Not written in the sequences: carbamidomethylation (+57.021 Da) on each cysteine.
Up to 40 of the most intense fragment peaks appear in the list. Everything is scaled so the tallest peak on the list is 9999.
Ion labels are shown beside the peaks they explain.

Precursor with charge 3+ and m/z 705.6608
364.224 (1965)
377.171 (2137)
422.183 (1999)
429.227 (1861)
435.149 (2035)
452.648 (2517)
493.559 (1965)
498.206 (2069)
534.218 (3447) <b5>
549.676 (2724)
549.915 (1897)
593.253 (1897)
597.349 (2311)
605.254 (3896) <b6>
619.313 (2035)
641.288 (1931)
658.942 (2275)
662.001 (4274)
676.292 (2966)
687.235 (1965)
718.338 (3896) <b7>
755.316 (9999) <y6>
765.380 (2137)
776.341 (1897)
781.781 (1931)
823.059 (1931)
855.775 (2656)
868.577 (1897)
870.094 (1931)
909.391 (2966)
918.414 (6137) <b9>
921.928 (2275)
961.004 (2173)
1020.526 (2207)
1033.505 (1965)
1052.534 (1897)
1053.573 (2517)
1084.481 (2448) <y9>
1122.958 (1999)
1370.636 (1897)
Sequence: AAFDEAIAELDTLNEDSYK, probability 0.90
Calculated mass: 2113.9692 Da
Bonds covered: 6 of 18

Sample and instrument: The protease here was trypsin. Which instrument? timsTOF Pro.